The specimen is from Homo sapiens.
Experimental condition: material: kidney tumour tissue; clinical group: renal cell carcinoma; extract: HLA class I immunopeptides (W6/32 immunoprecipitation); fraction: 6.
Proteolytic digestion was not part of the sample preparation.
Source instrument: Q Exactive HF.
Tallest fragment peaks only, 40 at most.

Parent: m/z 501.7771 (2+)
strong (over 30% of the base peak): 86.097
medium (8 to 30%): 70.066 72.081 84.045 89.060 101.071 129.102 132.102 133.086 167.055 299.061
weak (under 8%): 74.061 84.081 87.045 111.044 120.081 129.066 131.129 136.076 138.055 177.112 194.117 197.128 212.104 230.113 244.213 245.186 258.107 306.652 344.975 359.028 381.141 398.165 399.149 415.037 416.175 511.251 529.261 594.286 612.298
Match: QESALTQLL
Reliability: secure, 99%
Also possible: none close
PTMs: none | Calculated mass: 1001.5393 Da | Intensity explained: 54% | Bonds covered: 5 of 8 | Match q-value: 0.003 | From protein: Transmembrane protein 176B (TMEM176B, Q3YBM2) | Measured neutral mass: 1001.540 Da | Order taken from the database: Q1-E2, S3-A4, T6-Q7
Assigned peaks:
  74.061 imm T
  84.045 imm E-H2O
  86.097 imm L/I
  101.071 a1
  132.102 y1
  230.113 a2
  245.186 y2
  258.107 b2
  398.165 b4-H2O
  399.149 b4-NH3
  416.175 b4
  511.251 b5-H2O
  529.261 b5
  612.298 b6-H2O